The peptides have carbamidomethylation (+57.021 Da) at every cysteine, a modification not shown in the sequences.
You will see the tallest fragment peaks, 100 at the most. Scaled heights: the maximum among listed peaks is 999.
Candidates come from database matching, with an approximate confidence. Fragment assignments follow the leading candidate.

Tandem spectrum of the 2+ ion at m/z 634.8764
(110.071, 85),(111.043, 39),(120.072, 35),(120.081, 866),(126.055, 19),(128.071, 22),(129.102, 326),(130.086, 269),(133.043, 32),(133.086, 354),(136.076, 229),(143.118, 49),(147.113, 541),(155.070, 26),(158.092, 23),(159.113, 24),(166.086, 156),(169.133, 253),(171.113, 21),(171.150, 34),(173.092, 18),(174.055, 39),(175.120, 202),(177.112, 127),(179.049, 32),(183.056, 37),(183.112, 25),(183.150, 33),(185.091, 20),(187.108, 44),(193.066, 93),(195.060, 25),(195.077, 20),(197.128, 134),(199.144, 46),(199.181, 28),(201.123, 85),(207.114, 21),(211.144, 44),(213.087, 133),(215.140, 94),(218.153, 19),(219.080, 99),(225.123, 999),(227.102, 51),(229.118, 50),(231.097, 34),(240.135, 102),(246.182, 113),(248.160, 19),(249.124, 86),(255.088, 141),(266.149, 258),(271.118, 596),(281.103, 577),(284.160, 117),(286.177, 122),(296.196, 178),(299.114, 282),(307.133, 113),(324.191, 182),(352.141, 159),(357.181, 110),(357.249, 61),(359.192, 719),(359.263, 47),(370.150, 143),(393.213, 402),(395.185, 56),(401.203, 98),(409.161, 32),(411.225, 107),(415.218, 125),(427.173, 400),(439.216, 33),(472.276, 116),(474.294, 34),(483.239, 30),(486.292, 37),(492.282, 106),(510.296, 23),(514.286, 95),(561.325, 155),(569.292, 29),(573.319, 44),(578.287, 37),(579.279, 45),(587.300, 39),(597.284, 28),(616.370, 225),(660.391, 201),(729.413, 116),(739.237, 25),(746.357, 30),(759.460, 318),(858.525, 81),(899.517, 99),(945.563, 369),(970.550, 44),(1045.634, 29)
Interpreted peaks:
mz,ion
147.113,y1 +K
246.182,y2 +V
359.263,y3 +I
474.294,y4 +D
561.325,y5 +S
660.391,y6 +V
759.460,y7 +V
858.525,y8 +V
945.563,y9 +S
128.071,b1 +[Formyl]-V
225.123,b2 +P
324.191,b3 +V
411.225,b4 +S
510.296,b5 +V
129.102,y1-H2O
130.086,y1-NH3
207.114,b2-H2O
393.213,b4-H2O
492.282,b5-H2O
197.128,a2
296.196,a3
266.149,int(PVS-H2O)
284.160,int(PVS)
286.177,int(VSV)
401.203,int(VVSD)
415.218,int(VSDI)
Best hit: [Formyl]-VPVSVVVSDIVK, 90%
PTMs: formylation on the N-terminus | Formula: C58H101N13O18 | Theoretical neutral mass: 1267.7388 Da | Precursor error: -0.4 ppm | Backbone bonds with an ion: 11 of 11 | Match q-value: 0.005

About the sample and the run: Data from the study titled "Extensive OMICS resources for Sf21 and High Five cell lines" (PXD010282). Species in the dataset: Spodoptera frugiperda and Trichoplusia ni. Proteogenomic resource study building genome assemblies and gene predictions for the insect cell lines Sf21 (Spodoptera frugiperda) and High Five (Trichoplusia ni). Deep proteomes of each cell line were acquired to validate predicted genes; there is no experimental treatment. Protein digestion was performed with trypsin. Processing: isotope clusters collapsed and converted to charge 1; other peaks left as measured.